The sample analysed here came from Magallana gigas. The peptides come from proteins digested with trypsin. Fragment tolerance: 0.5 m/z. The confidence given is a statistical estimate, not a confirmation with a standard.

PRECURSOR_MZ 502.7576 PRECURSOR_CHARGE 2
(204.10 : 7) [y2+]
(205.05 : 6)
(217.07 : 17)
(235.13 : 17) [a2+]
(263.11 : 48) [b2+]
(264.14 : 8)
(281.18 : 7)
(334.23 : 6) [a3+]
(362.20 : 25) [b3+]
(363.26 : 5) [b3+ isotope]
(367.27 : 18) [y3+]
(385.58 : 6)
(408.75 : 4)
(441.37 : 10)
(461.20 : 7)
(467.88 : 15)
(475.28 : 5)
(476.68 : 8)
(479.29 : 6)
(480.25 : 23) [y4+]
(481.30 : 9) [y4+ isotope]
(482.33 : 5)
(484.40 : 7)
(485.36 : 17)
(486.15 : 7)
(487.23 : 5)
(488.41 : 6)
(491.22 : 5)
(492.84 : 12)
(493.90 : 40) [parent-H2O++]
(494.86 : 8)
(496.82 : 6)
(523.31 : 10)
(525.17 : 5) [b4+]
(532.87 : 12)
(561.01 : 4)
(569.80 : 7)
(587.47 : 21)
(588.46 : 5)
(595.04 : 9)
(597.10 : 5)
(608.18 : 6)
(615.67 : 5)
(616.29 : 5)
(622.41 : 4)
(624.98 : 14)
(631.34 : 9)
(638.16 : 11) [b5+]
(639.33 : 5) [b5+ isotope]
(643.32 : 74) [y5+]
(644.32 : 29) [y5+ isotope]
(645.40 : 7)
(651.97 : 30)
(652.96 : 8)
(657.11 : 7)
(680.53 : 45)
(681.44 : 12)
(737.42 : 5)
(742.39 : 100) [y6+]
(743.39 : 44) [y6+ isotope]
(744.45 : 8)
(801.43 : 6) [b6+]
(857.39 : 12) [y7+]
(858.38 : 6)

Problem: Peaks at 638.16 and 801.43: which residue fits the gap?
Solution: The residue matching the gap of 163.27 is tyrosine (Y), residue mass 163.06.

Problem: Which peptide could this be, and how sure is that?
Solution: FDVYLYGK
Confidence: 99%